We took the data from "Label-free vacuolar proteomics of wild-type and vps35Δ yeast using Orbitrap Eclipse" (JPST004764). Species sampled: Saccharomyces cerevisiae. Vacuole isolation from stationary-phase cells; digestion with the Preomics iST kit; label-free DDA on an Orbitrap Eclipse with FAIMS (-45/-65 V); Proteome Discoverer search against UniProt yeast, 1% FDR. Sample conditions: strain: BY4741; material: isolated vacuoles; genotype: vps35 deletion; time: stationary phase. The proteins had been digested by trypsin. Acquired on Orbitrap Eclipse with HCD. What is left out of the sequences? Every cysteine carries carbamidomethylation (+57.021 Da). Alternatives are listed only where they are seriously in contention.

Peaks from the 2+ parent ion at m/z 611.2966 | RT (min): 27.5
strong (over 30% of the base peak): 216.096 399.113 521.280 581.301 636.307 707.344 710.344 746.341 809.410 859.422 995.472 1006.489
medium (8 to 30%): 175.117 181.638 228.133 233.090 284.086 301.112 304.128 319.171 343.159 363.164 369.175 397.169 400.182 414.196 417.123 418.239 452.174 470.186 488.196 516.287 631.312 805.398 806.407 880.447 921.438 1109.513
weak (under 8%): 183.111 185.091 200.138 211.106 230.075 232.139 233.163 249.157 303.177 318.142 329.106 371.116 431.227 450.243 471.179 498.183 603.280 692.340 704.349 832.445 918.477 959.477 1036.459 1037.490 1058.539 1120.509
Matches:
#1 TNFLDDNQVR 0.99
Mass error: +0.1 ppm; Backbone bonds with an ion: 6 of 9; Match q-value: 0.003; Protein: Nucleolar protein NET1 (NET1, P47035); Position in protein: 520-529; Taxon: Saccharomyces cerevisiae; Precursor neutral mass: 1220.579 Da
Peak annotations:
175.117 → y1
216.096 → b2
363.164 → b3
516.287 → y4
631.312 → y5
746.341 → y6
859.422 → y7
1006.489 → y8